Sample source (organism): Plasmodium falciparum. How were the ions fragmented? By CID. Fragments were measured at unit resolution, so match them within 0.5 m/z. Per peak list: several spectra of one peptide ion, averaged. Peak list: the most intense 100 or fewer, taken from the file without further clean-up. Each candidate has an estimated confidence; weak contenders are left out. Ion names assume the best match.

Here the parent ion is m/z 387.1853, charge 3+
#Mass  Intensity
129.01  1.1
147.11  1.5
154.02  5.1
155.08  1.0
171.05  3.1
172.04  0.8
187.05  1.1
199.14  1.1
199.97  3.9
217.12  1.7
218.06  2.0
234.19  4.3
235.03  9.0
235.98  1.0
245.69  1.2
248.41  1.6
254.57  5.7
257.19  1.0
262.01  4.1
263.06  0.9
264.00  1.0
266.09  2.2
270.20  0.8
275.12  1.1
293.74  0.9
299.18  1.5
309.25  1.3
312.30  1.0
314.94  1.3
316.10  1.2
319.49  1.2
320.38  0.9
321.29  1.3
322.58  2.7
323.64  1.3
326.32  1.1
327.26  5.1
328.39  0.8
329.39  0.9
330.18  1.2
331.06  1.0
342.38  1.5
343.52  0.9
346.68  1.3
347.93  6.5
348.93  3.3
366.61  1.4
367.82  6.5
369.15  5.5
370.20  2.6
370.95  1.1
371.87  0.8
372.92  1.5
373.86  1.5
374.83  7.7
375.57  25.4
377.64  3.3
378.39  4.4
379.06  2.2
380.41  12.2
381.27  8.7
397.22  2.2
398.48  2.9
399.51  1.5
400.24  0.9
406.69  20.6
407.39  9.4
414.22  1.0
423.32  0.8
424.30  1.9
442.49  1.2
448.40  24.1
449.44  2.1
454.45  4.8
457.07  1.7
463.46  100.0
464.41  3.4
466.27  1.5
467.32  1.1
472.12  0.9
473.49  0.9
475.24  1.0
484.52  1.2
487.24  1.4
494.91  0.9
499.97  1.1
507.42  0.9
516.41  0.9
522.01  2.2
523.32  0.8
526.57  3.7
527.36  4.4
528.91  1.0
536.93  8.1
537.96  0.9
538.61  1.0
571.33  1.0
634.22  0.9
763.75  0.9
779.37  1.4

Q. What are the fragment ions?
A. b2+ 235.03 | y6++ 378.39 | y3+ 397.22 | y7++ 406.69 | y8++ 463.46 | y9++ 536.93

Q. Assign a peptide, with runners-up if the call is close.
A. SM[Oxidation]IGNDELHK (very strong)

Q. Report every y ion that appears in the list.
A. y3, y6, y7, y8 and y9.

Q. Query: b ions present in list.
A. b2.

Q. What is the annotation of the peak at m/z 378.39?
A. Ion y6++ is the peak at m/z 378.39: the last 6 residues (NDELHK), charge 2+.